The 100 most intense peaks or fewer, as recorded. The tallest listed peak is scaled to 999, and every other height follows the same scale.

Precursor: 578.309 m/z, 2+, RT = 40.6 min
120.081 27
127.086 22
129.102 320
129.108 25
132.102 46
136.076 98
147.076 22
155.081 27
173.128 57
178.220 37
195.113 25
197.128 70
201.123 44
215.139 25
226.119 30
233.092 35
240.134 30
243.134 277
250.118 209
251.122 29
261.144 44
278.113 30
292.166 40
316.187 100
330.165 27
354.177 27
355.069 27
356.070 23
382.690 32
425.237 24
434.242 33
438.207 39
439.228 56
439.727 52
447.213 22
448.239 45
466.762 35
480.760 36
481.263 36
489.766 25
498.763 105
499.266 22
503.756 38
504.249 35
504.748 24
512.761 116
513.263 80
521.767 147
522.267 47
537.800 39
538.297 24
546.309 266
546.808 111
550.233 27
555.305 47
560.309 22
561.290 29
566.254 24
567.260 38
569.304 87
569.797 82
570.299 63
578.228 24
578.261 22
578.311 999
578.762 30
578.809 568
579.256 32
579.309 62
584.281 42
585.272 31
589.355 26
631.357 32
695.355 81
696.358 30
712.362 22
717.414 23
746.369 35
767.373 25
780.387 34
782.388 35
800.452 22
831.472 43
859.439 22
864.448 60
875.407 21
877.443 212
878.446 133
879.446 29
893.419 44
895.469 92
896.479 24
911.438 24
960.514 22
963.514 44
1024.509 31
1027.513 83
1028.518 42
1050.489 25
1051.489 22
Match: KYM(ox)QKSLEL
Estimated confidence: near certain
Elemental formula: C51H86N12O16S
Intensity explained: 57%
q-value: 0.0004
From protein: Tetratricopeptide repeat protein 14 (TTC14, Q96N46)
Location: 427-435
Measured neutral mass: 1154.603 Da
Order not shown by the fragments: none
What each peak is: 132.102 y1, 136.076 immonium Y, 243.134 y2-H2O, 261.144 y2, 292.166 b2, 330.165 int(SLE), 382.690 b6-H2O++, 448.239 b7++, 503.756 b8-H2O++, 504.249 b8-NH3++, 504.748 b8-NH3++ 13C, 512.761 b8++, 513.263 b8++ 13C, 546.309 precursor-CH4SO++, 546.808 precursor-CH4SO++ 13C, 550.233 b4-NH3, 567.260 b4, 569.304 precursor-H2O++, 569.797 precursor-NH3++, 570.299 precursor-NH3++ 13C, 578.311 precursor++, 578.809 precursor++ 13C, 579.309 precursor++ 13C2, 589.355 y5, 631.357 b5-CH4SO, 695.355 b5, 696.358 b5 13C, 717.414 y6, 782.388 b6, 800.452 y7-CH4SO, 831.472 b7-CH4SO, 864.448 y7, 895.469 b7, 896.479 b7 13C, 960.514 b8-CH4SO, 963.514 y8-CH4SO, 1024.509 b8, 1027.513 y8, 1028.518 y8 13C

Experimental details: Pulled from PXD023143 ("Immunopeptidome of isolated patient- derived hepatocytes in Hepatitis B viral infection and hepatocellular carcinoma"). Material from Homo sapiens was analysed. Sample details: extract: HLA-I bound peptides (immunoprecipitation). A protease was not used on the sample before the peptides were measured. Which instrument and fragmentation? Orbitrap Fusion Lumos and HCD.